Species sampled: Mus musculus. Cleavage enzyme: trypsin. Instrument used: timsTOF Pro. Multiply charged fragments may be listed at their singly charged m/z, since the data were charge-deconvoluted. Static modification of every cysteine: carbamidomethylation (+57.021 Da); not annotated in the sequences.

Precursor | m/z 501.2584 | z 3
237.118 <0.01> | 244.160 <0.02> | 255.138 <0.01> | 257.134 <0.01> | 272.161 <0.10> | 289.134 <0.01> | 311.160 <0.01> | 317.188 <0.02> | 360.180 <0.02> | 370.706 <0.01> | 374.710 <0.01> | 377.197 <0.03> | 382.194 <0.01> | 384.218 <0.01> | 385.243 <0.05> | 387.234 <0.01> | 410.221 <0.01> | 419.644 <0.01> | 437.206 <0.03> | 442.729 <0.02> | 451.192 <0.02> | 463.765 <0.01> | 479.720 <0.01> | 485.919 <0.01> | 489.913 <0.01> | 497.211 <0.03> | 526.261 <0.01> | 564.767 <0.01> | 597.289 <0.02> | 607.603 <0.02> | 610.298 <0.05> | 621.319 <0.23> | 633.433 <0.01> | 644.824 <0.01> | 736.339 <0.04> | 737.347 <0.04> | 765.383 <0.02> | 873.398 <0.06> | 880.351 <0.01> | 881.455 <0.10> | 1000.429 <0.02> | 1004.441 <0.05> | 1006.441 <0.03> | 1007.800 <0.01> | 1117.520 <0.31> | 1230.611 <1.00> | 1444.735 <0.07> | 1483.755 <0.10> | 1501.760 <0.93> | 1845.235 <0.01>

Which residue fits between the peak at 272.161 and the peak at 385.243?
Here the gap is 113.082, a match for leucine or isoleucine (L/I) with its residue mass of 113.084.

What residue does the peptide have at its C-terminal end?
Arginine, symbol R.

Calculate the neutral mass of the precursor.
The m/z less the proton mass (1.00728), all multiplied by 3, is 1500.753 Da.

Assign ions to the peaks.
377.197 is y3, 621.319 is y5, 311.160 is y5++, 736.339 is y6, 873.398 is y7, 437.206 is y7++, 1004.441 is y8, 1117.520 is y9, 1230.611 is y10, 1444.735 is y11, 272.161 is b2, 385.243 is b3, 881.455 is b7, 289.134 is y2-NH3, 255.138 is b2-NH3, 374.710 is b6-H2O++, 1501.760 is parent, 497.211 is internal HDPF

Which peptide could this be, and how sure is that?
GK[+86.0368]IIMHDPFAMR
Confidence: highly likely, 90%

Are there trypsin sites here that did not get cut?
Zero missed sites.

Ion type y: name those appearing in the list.
y3, y5, y6, y7, y8, y9, y10 and y11.

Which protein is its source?
Phosphoenolpyruvate carboxykinase, cytosolic [GTP] (Pck1, Q9Z2V4), residues 472 to 483.